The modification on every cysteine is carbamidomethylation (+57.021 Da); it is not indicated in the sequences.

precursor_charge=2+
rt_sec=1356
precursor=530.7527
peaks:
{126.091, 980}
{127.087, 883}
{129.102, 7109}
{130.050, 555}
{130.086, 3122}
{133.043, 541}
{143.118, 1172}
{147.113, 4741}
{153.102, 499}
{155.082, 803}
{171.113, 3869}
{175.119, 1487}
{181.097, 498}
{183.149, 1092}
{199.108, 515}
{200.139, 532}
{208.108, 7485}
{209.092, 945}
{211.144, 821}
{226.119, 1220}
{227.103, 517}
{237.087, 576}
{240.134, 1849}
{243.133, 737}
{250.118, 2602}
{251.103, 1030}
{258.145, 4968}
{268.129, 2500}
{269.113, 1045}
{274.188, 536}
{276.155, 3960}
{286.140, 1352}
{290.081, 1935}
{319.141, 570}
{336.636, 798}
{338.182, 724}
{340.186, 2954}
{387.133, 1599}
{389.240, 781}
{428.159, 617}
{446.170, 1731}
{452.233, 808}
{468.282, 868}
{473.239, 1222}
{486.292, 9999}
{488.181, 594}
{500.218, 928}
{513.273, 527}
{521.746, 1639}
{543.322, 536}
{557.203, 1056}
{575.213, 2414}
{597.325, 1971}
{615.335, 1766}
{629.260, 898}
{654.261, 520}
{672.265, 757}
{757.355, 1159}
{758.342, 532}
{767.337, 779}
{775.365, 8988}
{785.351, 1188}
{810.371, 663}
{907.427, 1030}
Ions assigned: y1 at 147.113, y2 at 276.155, y3 at 389.240, y4 at 486.292, y5 at 615.335, y6 at 775.365, y7^2 at 452.233, b2 at 286.140, b3 at 446.170, b4 at 575.213, b5 at 672.265, b5^2 at 336.636, b6 at 785.351, y1-18 at 129.102, y1-17 at 130.086, y4-18 at 468.282, y5-18 at 597.325, y6-18 at 757.355, y6-17 at 758.342, b2-18 at 268.129, b2-17 at 269.113, b3-18 at 428.159, b4-18 at 557.203, b5-18 at 654.261, b6-18 at 767.337, a1 at 130.050, a2 at 258.145, parent-18^2 at 521.746, internal PL-28 at 183.149, internal EP-28 at 199.108, internal EP-18 at 209.092, internal PL at 211.144, internal EP at 227.103, internal LE at 243.133, internal CE at 290.081, internal EPL at 340.186, internal CEP at 387.133, internal CEPL at 500.218, immonium C(cam) at 133.043
Suggested sequence: (ac)-DKCEPLEK (very high)
Modified residues: acetylation on the N-terminus
Monoisotopic mass: 1059.4907 Da
Precursor mass error: +0.2 ppm
Share of listed intensity explained: 71%
Bonds covered: 7 of 7
Observed mass: 1059.491 Da

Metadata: The biological material was derived from Homo sapiens. The sample: clinical group: histologically normal; time: adult; material: rectum; extract: SDS-PAGE gel protein fractionation; method: gel fractionation, LTQ Orbitrap Elite; fraction: 17. Digestion of the proteins employed trypsin. The experiment used HCD for fragmentation.